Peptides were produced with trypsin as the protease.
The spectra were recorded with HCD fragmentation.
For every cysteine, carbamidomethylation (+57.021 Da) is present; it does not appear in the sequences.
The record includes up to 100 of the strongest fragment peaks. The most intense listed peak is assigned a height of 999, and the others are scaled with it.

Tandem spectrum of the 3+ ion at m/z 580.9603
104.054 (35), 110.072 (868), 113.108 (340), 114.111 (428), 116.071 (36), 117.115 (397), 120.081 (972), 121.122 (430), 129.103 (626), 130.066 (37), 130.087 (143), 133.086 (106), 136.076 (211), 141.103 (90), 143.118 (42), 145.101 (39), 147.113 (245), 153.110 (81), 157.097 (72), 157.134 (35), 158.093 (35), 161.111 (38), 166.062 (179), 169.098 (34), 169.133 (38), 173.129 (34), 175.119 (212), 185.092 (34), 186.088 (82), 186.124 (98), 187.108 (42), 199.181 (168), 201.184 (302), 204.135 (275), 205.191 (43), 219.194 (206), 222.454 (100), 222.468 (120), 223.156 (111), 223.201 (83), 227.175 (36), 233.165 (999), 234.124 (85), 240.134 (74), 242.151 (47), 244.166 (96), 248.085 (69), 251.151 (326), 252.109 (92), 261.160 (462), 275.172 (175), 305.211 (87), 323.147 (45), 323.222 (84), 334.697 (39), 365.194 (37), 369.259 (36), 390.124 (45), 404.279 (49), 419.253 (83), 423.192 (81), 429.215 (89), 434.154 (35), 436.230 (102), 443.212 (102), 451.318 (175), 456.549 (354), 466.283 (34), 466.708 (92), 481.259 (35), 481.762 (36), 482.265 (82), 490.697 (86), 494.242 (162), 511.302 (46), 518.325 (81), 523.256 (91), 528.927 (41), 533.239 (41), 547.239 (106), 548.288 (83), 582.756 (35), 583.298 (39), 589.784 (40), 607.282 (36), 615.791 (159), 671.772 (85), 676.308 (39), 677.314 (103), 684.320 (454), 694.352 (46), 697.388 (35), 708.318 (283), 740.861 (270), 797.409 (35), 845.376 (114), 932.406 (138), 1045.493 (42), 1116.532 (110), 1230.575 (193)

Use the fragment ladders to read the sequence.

Precursor m/z 580.9603 at 3+ works out to 1739.859 Da neutral mass.

Reading from the C-terminal end, the y series starts at water plus a proton (19.018):
y1 147.113: +128.095 = K
y2 204.135: +57.022 = G
y3 275.172: +71.037 = A
y5 548.288: +273.116 = a gap that may be C(+57.02) + L/I, or S + W (this step gives no order)
y6 708.318: +160.030 = C(+57.02)
y7 845.376: +137.058 = H
y8 932.406: +87.030 = S
y9 1045.493: +113.087 = L/I
y10 1116.532: +71.039 = A
y11 1230.575: +114.043 = N
How far from the last y ion to MH+? 510.29 = a gap that this step does not resolve

From the N-terminus, the b series, with one proton (1.007) as its origin:
b2 261.160: +260.153 = a gap that may be F + L/I (this step gives no order)
b4 511.302: +250.142 = a gap that may be H + L/I (this step gives no order)

Combined: [gap 260.153][gap 250.142]NALSHC[gap 273.116]AGK. These steps give only the mass of each gap. Each L may be isoleucine.

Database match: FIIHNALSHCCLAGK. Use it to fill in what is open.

- FI: calculated 260.152, observed 260.153
- IH: calculated 250.143, observed 250.142
- C(+57.02)L: calculated 273.115, observed 273.116
Its calculated mass is 1739.860 Da, and the precursor gives 1739.859.

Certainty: 99%
Peak assignments: 147.11 is y1 | 204.14 is y2 | 275.17 is y3 | 548.29 is y5 | 708.32 is y6 | 845.38 is y7 | 423.19 is y7(2+) | 932.41 is y8 | 466.71 is y8(2+) | 1045.49 is y9 | 1116.53 is y10 | 1230.58 is y11 | 615.79 is y11(2+) | 684.32 is y12(2+) | 456.55 is y12(3+) | 740.86 is y13(2+) | 494.24 is y13(3+) | 797.41 is y14(2+) | 261.16 is b2 | 511.30 is b4 | 677.31 is b11(2+) | 129.10 is y1-H2O | 130.09 is y1-NH3 | 186.12 is y2-H2O | 187.11 is y2-NH3 | 607.28 is y11-NH3(2+) | 233.17 is a2 | 158.09 is int. NA-CO | 186.09 is int. NA | 199.18 is int. II-CO | 223.16 is int. IH-CO | 227.18 is int. II | 242.15 is int. LAG | 251.15 is int. IH | 252.11 is int. HN | 323.15 is int. HNA | 365.19 is int. IHN | 434.15 is int. CCL | 436.23 is int. IHNA | 110.07 is immonium H | 120.08 is immonium F